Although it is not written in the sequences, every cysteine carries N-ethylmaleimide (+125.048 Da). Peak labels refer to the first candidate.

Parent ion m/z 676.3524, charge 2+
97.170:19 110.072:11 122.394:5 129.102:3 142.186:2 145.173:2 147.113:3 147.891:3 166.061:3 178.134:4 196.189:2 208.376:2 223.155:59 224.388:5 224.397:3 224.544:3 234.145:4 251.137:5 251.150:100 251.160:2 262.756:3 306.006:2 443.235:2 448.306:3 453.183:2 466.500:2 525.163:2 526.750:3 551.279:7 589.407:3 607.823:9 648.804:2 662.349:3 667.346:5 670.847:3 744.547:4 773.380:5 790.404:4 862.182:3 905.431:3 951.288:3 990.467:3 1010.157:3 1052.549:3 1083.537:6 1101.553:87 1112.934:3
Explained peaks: 147.113 = y1+ +K, 234.145 = y2+ +S, 662.349 = y6+, 790.404 = y7+ +Q, 905.431 = y8+ +D, 1101.553 = y10+ +PV, 551.279 = y10++, 607.823 = y11++ +L, 251.150 = b2+ +HL, 990.467 = b9+, 129.102 = y1-H2O+, 773.380 = y7-NH3+, 1083.537 = y10-H2O+, 223.155 = a2+, 667.346 = p-H2O++, 110.072 = imm(H)
Matches: {"HLPVDQGQDKSK": 0.99}
Calculated mass: 1350.6892 Da
Error: +0.8 ppm
Bonds covered: 8 of 11
Residues whose order the peaks leave open: P3-V4, G7-D9

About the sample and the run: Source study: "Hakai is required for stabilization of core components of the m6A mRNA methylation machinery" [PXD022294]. The sample originates from Drosophila melanogaster. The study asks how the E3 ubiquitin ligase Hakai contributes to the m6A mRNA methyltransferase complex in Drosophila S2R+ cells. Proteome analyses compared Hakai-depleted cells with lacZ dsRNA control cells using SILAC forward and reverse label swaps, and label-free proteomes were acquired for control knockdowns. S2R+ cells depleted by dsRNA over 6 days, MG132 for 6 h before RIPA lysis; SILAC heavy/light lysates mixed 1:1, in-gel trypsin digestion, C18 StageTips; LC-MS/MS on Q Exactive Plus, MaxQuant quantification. Experimental condition: strain: S2R+; material: cells; genotype: control knockdown (lacZ dsRNA). Proteolytic enzyme: trypsin. MS instrument: Q Exactive Plus | fragmentation: HCD.